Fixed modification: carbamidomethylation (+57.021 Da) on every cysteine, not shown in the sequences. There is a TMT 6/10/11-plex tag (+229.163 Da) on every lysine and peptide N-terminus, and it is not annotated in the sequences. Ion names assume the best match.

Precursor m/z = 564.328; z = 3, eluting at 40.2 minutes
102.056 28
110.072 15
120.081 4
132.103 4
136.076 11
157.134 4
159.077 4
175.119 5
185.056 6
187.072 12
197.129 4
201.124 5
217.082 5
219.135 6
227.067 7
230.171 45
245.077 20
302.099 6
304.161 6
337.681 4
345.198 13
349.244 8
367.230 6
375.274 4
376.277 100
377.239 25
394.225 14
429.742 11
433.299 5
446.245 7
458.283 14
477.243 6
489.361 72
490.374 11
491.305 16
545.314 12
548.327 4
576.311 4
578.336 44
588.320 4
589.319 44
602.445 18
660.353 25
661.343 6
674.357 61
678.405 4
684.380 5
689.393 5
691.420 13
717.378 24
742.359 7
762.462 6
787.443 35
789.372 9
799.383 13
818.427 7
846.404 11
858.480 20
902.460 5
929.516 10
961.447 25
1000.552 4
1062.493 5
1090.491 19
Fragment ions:
y1 +K	376.277
y2 +D	491.305
y3 +S	578.336
y4 +L	691.420
y5 +A	762.462
b2 +SE	446.245
b3 +V	545.314
b4 +E	674.357
b5 +L	787.443
b6 +A	858.480
b7 +A	929.516
b8 +A	1000.552
immonium E	102.056
cleaved tag	230.171
Candidate: SEVELAAALSDK, probability 99%
Mods: only the fixed ones
Elemental formula: C68[13C]8H129N15[15N]2O25
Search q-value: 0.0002
Protein match: Lamin-B2 (LMNB2, Q03252)
Location: 159-170
Protein's organism: Homo sapiens
Precursor neutral mass: 1689.962 Da
Likely interfering peptide: FPDAGEDELLK/3 at m/z 564.65, with y2 489.361, b3 589.319, y3 602.445, b4 660.353, b5 717.378, b7 961.447, b8 1090.491

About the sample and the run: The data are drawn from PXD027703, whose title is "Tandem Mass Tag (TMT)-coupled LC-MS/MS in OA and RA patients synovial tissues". Sample source (organism): Homo sapiens. Experimental condition: run type: fraction series; material: synovial tissue; mixed groups: rheumatoid arthritis pools and osteoarthritis pools; extract: high pH reversed-phase peptide fraction. Proteolysis: trypsin. The measurements used Q Exactive as the mass spectrometer and HCD for fragmentation.